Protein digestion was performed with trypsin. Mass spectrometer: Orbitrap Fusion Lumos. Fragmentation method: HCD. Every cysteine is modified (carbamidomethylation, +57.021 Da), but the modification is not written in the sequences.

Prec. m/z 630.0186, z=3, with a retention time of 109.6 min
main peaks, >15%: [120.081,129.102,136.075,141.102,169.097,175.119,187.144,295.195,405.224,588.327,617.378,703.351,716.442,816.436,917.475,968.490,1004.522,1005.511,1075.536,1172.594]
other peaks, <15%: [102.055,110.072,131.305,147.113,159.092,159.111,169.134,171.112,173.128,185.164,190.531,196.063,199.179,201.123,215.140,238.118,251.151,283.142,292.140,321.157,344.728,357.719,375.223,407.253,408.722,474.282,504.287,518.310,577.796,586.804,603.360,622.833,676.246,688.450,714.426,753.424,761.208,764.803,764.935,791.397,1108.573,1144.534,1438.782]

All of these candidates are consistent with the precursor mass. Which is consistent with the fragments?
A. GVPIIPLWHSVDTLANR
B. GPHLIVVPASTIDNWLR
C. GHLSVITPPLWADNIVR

GPHLIVVPASTIDNWLR, listed as B. Matched b and y ions per candidate: 2 for A, 17 for B and 1 for C.

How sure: firm
Assignments:
175.12 → y1
474.28 → y3
588.33 → y4
703.35 → y5
816.44 → y6
408.72 → y6^2+
917.48 → y7
1004.52 → y8
1075.54 → y9
1172.59 → y10
586.80 → y10^2+
292.14 → b3
405.22 → b4
518.31 → b5
617.38 → b6
716.44 → b7
407.25 → b8^2+
577.80 → y10-H2O^2+
688.45 → a7
141.10 → int(PA-CO)
169.10 → int(PA)
187.14 → int(TI-CO)
215.14 → int(TI)
251.15 → int(HL)
110.07 → immonium H
159.09 → immonium W